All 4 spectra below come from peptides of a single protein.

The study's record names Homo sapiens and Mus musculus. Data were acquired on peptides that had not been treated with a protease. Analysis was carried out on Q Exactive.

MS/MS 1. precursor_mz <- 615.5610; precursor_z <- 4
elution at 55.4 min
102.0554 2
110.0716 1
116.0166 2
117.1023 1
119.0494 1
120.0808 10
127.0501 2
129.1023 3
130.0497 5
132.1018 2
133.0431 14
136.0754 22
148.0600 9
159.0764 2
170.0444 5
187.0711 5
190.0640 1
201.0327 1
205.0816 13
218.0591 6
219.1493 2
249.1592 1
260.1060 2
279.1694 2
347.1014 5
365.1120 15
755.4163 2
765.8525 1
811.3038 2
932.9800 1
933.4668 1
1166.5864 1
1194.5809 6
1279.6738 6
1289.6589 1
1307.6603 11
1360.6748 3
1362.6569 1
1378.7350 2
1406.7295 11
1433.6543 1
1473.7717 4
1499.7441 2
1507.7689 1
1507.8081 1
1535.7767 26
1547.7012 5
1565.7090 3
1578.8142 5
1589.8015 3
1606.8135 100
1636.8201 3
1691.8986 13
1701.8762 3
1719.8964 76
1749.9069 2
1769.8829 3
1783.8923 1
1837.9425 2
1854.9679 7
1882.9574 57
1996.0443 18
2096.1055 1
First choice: FVKQHLC(+57.02)GSHLVEALYLVC(+57.02)GE
Confidence in the match: near certain, 99%
Assignments: 102.0554 (imm E); 110.0716 (imm H); 120.0808 (imm F); 130.0497 (y(1)-H2O); 133.0431 (imm C(cam)); 136.0754 (imm Y); 148.0600 (y(1)); 187.0711 (y(2)-H2O); 190.0640 (internal-C(+57.02)G-CO); 205.0816 (y(2)); 218.0591 (internal-C(+57.02)G); 219.1493 (a(2)); 260.1060 (internal-VC(+57.02)); 347.1014 (y(3)-H2O); 365.1120 (y(3)); 932.9800 (b(16)-H2O^2+); 933.4668 (b(16)-NH3^2+); 1166.5864 (a(10)); 1194.5809 (b(10)); 1279.6738 (a(11)); 1289.6589 (b(11)-H2O); 1307.6603 (b(11)); 1378.7350 (a(12)); 1406.7295 (b(12)); 1535.7767 (b(13)); 1578.8142 (a(14)); 1606.8135 (b(14)); 1691.8986 (a(15)); 1701.8762 (b(15)-H2O); 1719.8964 (b(15)); 1854.9679 (a(16)); 1882.9574 (b(16)); 1996.0443 (b(17))

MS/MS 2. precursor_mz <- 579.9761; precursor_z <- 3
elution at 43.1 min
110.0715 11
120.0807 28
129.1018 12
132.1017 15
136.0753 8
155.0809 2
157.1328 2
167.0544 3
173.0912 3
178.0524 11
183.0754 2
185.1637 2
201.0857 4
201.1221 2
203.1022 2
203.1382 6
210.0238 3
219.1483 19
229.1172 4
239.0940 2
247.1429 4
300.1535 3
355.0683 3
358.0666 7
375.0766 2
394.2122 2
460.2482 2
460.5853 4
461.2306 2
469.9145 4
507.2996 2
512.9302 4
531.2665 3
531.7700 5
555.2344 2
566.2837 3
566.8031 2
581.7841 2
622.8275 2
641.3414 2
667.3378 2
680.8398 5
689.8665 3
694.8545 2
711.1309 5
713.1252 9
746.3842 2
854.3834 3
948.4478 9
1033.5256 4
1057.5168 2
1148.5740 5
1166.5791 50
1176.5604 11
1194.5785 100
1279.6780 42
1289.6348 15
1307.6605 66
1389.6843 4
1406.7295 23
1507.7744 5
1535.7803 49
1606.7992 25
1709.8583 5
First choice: FVKQHLC(+57.02)GSHLVEAL
Confidence in the match: near certain, 99%
Assignments: 110.0715 (imm H); 120.0807 (imm F); 132.1017 (y(1)); 173.0912 (internal-EA-CO); 183.0754 (internal-EA-H2O); 201.0857 (internal-EA); 201.1221 (internal-VE-CO); 203.1382 (y(2)); 219.1483 (a(2)); 229.1172 (internal-VE); 247.1429 (b(2)); 300.1535 (internal-VEA); 507.2996 (internal-KQHL); 694.8545 (b(12)-H2O^2+); 746.3842 (y(13)^2+); 1057.5168 (b(9)); 1166.5791 (a(10)); 1176.5604 (b(10)-H2O); 1194.5785 (b(10)); 1307.6605 (b(11)); 1406.7295 (b(12)); 1507.7744 (a(13)); 1535.7803 (b(13)); 1606.7992 (b(14))

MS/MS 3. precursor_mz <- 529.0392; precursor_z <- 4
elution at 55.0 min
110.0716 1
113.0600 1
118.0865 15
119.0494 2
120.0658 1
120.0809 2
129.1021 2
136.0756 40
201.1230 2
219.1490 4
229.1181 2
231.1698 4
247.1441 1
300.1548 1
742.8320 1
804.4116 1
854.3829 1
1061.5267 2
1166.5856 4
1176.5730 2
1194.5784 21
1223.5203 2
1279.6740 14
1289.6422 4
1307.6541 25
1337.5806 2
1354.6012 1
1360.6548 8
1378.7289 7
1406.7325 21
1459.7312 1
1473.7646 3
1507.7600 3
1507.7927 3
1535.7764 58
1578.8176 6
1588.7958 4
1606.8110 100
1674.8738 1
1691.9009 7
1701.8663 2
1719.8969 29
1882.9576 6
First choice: FVKQHLC(+57.02)GSHLVEALYLV
Confidence in the match: near certain, 99%
Assignments: 110.0716 (imm H); 118.0865 (y(1)); 120.0809 (imm F); 136.0756 (imm Y); 201.1230 (internal-VE-CO); 219.1490 (a(2)); 229.1181 (internal-VE); 231.1698 (y(2)); 247.1441 (b(2)); 300.1548 (internal-VEA); 1166.5856 (a(10)); 1176.5730 (b(10)-H2O); 1194.5784 (b(10)); 1279.6740 (a(11)); 1289.6422 (b(11)-H2O); 1307.6541 (b(11)); 1378.7289 (a(12)); 1406.7325 (b(12)); 1473.7646 (y(13)); 1535.7764 (b(13)); 1578.8176 (a(14)); 1588.7958 (b(14)-H2O); 1606.8110 (b(14)); 1691.9009 (a(15)); 1719.8969 (b(15)); 1882.9576 (b(16))

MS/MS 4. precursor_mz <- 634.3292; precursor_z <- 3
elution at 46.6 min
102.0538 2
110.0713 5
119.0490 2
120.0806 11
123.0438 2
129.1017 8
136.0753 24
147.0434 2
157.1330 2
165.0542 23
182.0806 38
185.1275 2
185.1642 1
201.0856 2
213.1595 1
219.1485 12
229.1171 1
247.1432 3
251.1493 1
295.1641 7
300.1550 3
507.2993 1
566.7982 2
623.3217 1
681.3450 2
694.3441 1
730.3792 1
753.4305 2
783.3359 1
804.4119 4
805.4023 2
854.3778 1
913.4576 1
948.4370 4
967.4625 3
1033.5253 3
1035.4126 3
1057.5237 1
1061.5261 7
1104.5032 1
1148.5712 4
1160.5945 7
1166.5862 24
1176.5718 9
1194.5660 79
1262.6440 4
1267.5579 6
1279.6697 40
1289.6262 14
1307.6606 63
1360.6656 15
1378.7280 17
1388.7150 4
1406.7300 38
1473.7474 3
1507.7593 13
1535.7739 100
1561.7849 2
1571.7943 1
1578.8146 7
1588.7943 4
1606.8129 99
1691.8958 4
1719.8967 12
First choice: FVKQHLC(+57.02)GSHLVEALY
Confidence in the match: near certain, 99%
Assignments: 102.0538 (imm E); 110.0713 (imm H); 120.0806 (imm F); 136.0753 (imm Y); 157.1330 (internal-AL-CO); 182.0806 (y(1)); 185.1275 (internal-AL); 185.1642 (internal-LV-CO); 201.0856 (internal-EA); 213.1595 (internal-LV); 219.1485 (a(2)); 229.1171 (internal-VE); 247.1432 (b(2)); 251.1493 (internal-HL); 295.1641 (y(2)); 300.1550 (internal-VEA); 507.2993 (internal-KQHL); 623.3217 (b(5)-NH3); 753.4305 (b(6)); 913.4576 (b(7)); 1057.5237 (b(9)); 1166.5862 (a(10)); 1176.5718 (b(10)-H2O); 1194.5660 (b(10)); 1279.6697 (a(11)); 1307.6606 (b(11)); 1378.7280 (a(12)); 1388.7150 (b(12)-H2O); 1406.7300 (b(12)); 1535.7739 (b(13)); 1578.8146 (a(14)); 1588.7943 (b(14)-H2O); 1606.8129 (b(14)); 1691.8958 (a(15)); 1719.8967 (b(15))

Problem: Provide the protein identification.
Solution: Insulin-2 (Ins2, P01326, Mus musculus).

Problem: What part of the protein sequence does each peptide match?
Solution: FVKQHLCGSHLVEAL (25-39), FVKQHLCGSHLVEALY (25-40), FVKQHLCGSHLVEALYLV (25-42), FVKQHLCGSHLVEALYLVCGE (25-45).

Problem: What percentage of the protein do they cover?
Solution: 19% coverage, from 21 of 110 residues.